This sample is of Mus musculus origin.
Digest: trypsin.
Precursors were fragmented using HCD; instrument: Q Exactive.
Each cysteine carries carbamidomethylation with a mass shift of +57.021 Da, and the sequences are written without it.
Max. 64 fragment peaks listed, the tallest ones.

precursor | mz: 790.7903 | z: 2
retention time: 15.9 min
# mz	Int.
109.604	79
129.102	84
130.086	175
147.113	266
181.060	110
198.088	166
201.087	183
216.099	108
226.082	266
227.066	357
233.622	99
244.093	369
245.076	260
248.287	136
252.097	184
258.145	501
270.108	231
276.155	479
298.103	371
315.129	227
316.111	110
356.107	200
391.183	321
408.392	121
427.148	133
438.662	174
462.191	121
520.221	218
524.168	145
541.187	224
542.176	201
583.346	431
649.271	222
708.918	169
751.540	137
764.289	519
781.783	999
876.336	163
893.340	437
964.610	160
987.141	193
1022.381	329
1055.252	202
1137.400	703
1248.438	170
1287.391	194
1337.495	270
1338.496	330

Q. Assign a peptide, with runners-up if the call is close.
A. QDAEDEEDEEDEK (secure, 99%)

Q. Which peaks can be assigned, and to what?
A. 147.113 is y1, 276.155 is y2, 391.183 is y3, 520.221 is y4, 649.271 is y5, 764.289 is y6, 893.340 is y7, 1022.381 is y8, 1137.400 is y9, 1337.495 is y11, 244.093 is b2, 315.129 is b3, 129.102 is y1-H2O, 130.086 is y1-NH3, 258.145 is y2-H2O, 438.662 is y7-NH3²⁺, 1248.438 is y10-H2O, 226.082 is b2-H2O, 227.066 is b2-NH3, 298.103 is b3-NH3, 427.148 is b4-NH3, 541.187 is b5-H2O, 542.176 is b5-NH3, 1287.391 is b11-H2O, 216.099 is a2, 781.783 is p-H2O²⁺, 201.087 is internal-AE, 245.076 is internal-ED, 316.111 is internal-DAE, 1338.496 is y11 iso1

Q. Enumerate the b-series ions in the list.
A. b2 and b3.

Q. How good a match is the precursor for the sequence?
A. The calculated m/z is 790.7896, so the error is +0.9 ppm.

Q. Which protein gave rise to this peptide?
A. Nuclear migration protein nudC (Nudc, O35685), residues 143 to 155.

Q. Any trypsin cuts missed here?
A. It has none.